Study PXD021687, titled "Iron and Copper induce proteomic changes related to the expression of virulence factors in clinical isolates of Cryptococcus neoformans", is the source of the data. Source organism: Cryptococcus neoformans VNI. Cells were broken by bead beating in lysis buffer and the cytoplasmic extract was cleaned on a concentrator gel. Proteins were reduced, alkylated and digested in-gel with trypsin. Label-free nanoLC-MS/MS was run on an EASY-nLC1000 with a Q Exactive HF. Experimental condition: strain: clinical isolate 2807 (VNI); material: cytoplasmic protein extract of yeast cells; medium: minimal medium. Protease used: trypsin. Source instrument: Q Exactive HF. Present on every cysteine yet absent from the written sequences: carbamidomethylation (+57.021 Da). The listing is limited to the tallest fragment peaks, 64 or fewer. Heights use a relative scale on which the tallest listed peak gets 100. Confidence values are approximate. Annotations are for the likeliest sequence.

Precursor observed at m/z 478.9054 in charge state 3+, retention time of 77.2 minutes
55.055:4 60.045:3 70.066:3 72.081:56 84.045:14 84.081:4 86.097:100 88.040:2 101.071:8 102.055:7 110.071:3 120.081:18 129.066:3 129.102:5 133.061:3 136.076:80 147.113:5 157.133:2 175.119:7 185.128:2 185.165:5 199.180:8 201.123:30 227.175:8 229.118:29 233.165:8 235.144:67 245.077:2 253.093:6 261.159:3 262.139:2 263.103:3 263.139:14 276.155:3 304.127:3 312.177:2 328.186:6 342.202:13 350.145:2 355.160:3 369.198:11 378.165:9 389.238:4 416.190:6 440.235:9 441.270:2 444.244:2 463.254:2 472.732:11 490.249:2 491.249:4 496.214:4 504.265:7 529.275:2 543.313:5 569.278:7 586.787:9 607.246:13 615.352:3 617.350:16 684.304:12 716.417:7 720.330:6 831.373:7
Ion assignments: V immonium 72.081 | E-18 immonium 84.045 | L/I immonium 86.097 | D immonium 88.040 | int AG-28 101.071 | E immonium 102.055 | H immonium 110.071 | F immonium 120.081 | int AG 129.066 | Y immonium 136.076 | y1 175.119 | int IL-28 199.180 | int DI-28 201.123 | int IL 227.175 | int DI 229.118 | int LF-28 233.165 | a2 235.144 | int DE 245.077 | int LF 261.159 | int FD 263.103 | b2 263.139 | y2 312.177 | int VDI 328.186 | int DIL 342.202 | y3 369.198 | b3 378.165 | y7(2+) 416.190 | y4 440.235 | int VDIL 441.270 | a4 463.254 | y8(2+) 472.732 | b4 491.249 | y9(2+) 529.275 | y5 569.278 | y10(2+) 586.787 | y6 684.304 | y7 831.373
Best hit: YVDILFDEAGHR
P(correct): 99%
PTMs: none
Formula: C65H95N17O20
Calculated mass: 1433.6939 Da
Precursor error: +0.3 ppm
Order taken from the database: Y1-V2
Probably mixed in: HDPEQLVIDLEK [z=3] - y1 147.113 | b2 253.093 | y2 276.155 | b3 350.145 | y3 389.238 | y4 504.265 | b5 607.246 | y5 617.350 | y6 716.417 | b6 720.330